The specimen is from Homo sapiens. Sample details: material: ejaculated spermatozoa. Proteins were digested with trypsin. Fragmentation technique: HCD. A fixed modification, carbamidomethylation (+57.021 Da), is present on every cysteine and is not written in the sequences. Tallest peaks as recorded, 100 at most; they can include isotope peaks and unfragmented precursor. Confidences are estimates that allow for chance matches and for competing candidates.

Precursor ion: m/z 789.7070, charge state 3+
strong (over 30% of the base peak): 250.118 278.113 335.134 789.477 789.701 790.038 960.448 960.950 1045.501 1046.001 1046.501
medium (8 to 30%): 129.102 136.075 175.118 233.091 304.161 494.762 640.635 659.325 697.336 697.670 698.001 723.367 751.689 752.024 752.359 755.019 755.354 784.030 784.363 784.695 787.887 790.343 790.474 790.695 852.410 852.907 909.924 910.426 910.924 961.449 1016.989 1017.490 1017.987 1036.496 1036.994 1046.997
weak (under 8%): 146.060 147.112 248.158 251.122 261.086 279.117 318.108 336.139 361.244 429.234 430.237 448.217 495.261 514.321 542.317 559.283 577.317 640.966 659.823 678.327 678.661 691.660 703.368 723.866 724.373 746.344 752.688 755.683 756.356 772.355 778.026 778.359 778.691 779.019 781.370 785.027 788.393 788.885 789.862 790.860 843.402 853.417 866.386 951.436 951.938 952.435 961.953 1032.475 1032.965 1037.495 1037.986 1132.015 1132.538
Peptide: NYGLTDEEKAEEERKAAEER - 0.99
PTMs: none
Error: +0.2 ppm
Intensity explained: 77%
Precursor neutral mass: 2366.099 Da
What each peak is:
136.08	Y immonium
175.12	y1
250.12	a2
251.12	a2 isotope
261.09	b2-NH3
278.11	b2
279.12	b2 isotope
304.16	y2
318.11	b3-NH3
335.13	b3
336.14	b3 isotope
448.22	b4
494.76	y8++
495.26	y8++ isotope
559.28	y9++
659.33	y11++
659.82	y11++ isotope
678.33	y17+++
678.66	y17+++ isotope
697.34	y18+++
697.67	y18+++ isotope
698.00	y18+++ 2nd isotope
703.37	y6
723.37	y12++
723.87	y12++ isotope
724.37	y12++ 2nd isotope
751.69	y19+++
752.02	y19+++ isotope
752.36	y19+++ 2nd isotope
752.69	y19+++ 3rd isotope
784.03	p-NH3+++
784.36	p-NH3+++ isotope
784.70	p-NH3+++ 2nd isotope
785.03	p-NH3+++ 3rd isotope
787.89	y13++
788.39	y13++ isotope
789.70	p+++
790.04	p+++ isotope
843.40	y14-H2O++
852.41	y14++
852.91	y14++ isotope
909.92	y15++
910.43	y15++ isotope
910.92	y15++ 2nd isotope
951.44	y16-H2O++
951.94	y16-H2O++ isotope
952.44	y16-H2O++ 2nd isotope
960.45	y16++
960.95	y16++ isotope
961.45	y16++ 2nd isotope
961.95	y16++ 3rd isotope
1016.99	y17++
1017.49	y17++ isotope
1017.99	y17++ 2nd isotope
1032.48	b18++
1036.50	y18-H2O++
1036.99	y18-H2O++ isotope
1037.50	y18-H2O++ 2nd isotope
1045.50	y18++
1046.00	y18++ isotope
1046.50	y18++ 2nd isotope
1047.00	y18++ 3rd isotope